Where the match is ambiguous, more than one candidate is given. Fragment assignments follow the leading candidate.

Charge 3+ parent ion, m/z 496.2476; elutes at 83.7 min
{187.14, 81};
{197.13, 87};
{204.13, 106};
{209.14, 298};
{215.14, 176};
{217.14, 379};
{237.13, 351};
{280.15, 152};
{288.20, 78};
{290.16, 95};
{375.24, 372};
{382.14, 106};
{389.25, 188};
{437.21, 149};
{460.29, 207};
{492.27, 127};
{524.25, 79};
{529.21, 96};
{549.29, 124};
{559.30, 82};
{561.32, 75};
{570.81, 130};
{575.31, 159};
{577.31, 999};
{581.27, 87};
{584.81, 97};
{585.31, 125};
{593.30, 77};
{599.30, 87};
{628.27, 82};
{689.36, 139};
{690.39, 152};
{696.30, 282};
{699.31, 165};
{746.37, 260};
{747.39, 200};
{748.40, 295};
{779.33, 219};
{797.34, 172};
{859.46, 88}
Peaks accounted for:
y2	288.20
y3	389.25
y4	460.29
y5	575.31
y6	689.36
y8	859.46
b4	529.21
b5	628.27
b6	699.31
Call: FDEHVAVNDATLR (very high, 99%)
Mods: none
Molecular formula: C64H99N19O22
Precursor mass error: -0.2 ppm
Share of listed intensity explained: 17%
Cleavages seen: 8 of 12
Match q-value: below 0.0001
Protein match: Nitroreductase family protein (CT0345, Q8KFI1)
Taxon: Chlorobaculum tepidum
Order taken from the database: F1-H4, L12-R13

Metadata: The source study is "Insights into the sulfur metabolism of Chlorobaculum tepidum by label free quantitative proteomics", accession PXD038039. The sample was prepared from Chlorobaculum tepidum TLS. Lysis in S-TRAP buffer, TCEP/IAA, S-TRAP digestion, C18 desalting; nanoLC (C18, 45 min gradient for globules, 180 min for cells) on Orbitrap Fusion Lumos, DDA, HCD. Conditions of this sample: material: whole cell lysate; time: 20 hours post incubation. The proteins underwent trypsin digestion. Fragmentation was done with HCD.